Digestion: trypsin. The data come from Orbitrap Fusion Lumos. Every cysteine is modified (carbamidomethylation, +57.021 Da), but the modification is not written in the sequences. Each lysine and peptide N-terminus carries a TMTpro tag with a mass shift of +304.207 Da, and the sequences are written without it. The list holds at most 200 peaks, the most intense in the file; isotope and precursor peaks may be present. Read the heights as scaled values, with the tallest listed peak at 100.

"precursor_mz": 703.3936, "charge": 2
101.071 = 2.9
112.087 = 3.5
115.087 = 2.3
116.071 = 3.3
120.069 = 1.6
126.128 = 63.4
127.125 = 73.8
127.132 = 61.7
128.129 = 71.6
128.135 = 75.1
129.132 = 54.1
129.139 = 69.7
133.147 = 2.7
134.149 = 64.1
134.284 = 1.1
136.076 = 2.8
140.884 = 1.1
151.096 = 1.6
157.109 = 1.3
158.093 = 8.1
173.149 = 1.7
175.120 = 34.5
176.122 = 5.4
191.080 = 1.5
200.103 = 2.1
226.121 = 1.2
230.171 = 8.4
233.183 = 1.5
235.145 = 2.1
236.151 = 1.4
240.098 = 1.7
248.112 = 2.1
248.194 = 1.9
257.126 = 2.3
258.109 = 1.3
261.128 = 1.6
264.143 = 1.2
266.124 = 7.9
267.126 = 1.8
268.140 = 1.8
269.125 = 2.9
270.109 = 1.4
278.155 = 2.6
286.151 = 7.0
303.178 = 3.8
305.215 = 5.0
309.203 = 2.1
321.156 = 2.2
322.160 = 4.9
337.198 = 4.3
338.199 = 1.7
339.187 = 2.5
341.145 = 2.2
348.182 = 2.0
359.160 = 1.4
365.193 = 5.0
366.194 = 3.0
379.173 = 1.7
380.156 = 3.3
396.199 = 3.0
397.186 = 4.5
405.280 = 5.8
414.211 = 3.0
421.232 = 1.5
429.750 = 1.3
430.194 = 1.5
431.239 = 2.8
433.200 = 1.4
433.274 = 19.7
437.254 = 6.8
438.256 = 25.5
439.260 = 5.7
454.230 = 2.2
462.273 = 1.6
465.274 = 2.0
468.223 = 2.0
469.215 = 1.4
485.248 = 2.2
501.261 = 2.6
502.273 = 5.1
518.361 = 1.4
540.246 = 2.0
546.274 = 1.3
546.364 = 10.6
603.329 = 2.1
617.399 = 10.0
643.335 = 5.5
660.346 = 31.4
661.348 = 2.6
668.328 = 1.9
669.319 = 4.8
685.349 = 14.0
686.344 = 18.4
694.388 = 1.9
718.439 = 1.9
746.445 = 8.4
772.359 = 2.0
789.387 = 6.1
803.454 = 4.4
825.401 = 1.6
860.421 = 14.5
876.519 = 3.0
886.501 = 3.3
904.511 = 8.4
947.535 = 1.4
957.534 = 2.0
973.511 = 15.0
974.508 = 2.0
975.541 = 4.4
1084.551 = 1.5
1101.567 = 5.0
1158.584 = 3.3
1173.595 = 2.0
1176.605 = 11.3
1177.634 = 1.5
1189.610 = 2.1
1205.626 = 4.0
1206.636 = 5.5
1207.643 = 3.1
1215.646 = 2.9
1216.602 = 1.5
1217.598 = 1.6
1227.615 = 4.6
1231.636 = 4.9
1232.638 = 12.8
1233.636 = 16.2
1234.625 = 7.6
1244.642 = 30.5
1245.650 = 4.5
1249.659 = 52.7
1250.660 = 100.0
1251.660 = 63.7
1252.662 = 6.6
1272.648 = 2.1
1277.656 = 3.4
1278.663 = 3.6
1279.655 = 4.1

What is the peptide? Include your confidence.
QLAEGTAQQR
Estimated confidence: high, 99%
Lower-ranked matches: none in contention

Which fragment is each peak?
| m/z | ion |
|---|---|
| 101.071 | imm(Q) |
| 112.087 | imm(R-NH3) |
| 126.128 | tag reporter |
| 127.125 | tag reporter |
| 127.132 | tag reporter |
| 128.129 | tag reporter |
| 128.135 | tag reporter |
| 129.132 | tag reporter |
| 129.139 | tag reporter |
| 133.147 | tag reporter |
| 134.149 | tag reporter |
| 157.109 | y1-H2O |
| 158.093 | y1-NH3 |
| 175.120 | y1 |
| 176.122 | y1 iso1 |
| 240.098 | AEG-H2O internal |
| 258.109 | AEG internal |
| 286.151 | y2-NH3 |
| 303.178 | y2 |
| 305.215 | tag ion |
| 322.160 | y6-NH3^2 |
| 359.160 | AEGT internal |
| 405.280 | a1 |
| 414.211 | y3-NH3 |
| 431.239 | y3 |
| 433.274 | b1 |
| 485.248 | y4-NH3 |
| 502.273 | y4 |
| 518.361 | a2 |
| 546.364 | b2 |
| 603.329 | y5 |
| 617.399 | b3 |
| 660.346 | y6 |
| 661.348 | y6 iso1 |
| 694.388 | p-H2O^2 |
| 746.445 | b4 |
| 772.359 | y7-NH3 |
| 789.387 | y7 |
| 803.454 | b5 |
| 860.421 | y8 |
| 876.519 | a6 |
| 886.501 | b6-H2O |
| 904.511 | b6 |
| 957.534 | b7-H2O |
| 973.511 | y9 |
| 974.508 | y9 iso1 |
| 975.541 | b7 |

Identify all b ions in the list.
b1, b2, b3, b4, b5, b6 and b7.

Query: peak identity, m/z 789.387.
m/z 789.387: y7, the last 7 residues (EGTAQQR), charge 1+.

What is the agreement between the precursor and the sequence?
Error in ppm: +5.7 (calculated m/z 703.3896).